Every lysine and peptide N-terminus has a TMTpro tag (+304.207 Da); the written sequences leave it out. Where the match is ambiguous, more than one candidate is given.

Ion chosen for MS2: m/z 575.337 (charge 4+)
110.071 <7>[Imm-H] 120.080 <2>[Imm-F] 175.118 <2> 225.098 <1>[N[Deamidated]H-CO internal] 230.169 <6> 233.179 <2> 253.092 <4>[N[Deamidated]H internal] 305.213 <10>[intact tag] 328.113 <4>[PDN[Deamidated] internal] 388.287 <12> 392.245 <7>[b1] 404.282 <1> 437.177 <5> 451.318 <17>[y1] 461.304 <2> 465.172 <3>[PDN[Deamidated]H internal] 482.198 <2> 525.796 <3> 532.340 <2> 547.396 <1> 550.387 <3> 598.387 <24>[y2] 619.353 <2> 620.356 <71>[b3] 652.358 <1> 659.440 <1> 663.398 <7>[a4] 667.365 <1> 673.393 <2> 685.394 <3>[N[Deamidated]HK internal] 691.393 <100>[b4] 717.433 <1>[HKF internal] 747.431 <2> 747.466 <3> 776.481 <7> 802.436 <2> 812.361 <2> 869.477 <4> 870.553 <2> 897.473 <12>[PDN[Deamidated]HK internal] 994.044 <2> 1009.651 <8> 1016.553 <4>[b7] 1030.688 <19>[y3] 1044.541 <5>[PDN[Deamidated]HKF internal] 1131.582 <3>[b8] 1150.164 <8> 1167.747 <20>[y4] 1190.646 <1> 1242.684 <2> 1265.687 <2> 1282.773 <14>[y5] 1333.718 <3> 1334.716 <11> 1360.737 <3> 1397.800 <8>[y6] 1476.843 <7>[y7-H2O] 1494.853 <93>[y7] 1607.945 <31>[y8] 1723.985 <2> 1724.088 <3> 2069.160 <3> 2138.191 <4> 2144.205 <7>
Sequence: SLDAIPDN[Deamidated]HKFK
Estimated confidence: 99%
PTMs: deamidation on N8
Chemical formula: C86[13C]21H171N19[15N]6O29
Backbone bonds with an ion: 10 of 11
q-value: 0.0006
Protein match: F-actin-capping protein subunit beta (Capzb, P47757)
Residues: 245-256
Protein's organism: Mus musculus
Observed mass: 2297.319 Da

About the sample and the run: Species: Mus musculus. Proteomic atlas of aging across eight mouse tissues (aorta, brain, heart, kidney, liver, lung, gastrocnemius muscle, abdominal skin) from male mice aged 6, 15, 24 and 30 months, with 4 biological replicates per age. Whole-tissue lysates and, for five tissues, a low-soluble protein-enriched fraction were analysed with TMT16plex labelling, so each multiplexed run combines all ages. Proteins were cut into peptides with trypsin. Spectra from Orbitrap Fusion Lumos.